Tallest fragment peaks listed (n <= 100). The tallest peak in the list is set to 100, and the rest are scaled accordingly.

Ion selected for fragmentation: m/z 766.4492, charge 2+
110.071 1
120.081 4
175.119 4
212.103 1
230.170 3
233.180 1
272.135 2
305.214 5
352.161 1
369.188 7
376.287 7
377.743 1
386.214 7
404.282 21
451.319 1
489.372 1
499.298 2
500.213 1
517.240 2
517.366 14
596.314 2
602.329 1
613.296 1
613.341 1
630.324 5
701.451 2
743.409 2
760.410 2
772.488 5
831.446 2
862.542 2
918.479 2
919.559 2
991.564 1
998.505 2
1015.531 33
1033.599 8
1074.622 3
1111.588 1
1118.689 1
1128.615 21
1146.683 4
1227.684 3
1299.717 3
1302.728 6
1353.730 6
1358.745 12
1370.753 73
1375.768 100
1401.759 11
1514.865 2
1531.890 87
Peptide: (tmtpro)-VLPSAFNIPNR
Probability: 99%
Modifications: a TMTpro tag on the N-terminus
Formula: C64[13C]7H115N17[15N]2O18
Calculated monoisotopic mass: 1530.8843 Da
Intensity explained: 52%
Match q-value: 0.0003
Protein: Dmx-like 2 (Dmxl2, F1M3W5)
Organism: Rattus norvegicus
Peak assignments: 120.081 imm F | 175.119 y1 | 272.135 y2-NH3 | 305.214 cleaved tag | 369.188 y3-NH3 | 376.287 a1 | 386.214 y3 | 404.282 b1 | 489.372 a2 | 499.298 y4 | 517.240 int. PSAFN | 517.366 b2 | 596.314 y5-NH3 | 613.341 y5 | 630.324 int. PSAFNI | 701.451 b4 | 760.410 y6 | 772.488 b5 | 831.446 y7 | 918.479 y8 | 919.559 b6 | 998.505 y9-NH3 | 1015.531 y9 | 1033.599 b7 | 1111.588 y10-NH3 | 1118.689 a8 | 1128.615 y10 | 1146.683 b8 | 1531.890 precursor

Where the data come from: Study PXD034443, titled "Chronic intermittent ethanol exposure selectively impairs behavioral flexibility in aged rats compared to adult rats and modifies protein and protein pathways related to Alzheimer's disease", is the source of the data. The biological source of the sample is Rattus norvegicus. Proteins were digested with trypsin. Spectra were acquired on Q Exactive HF.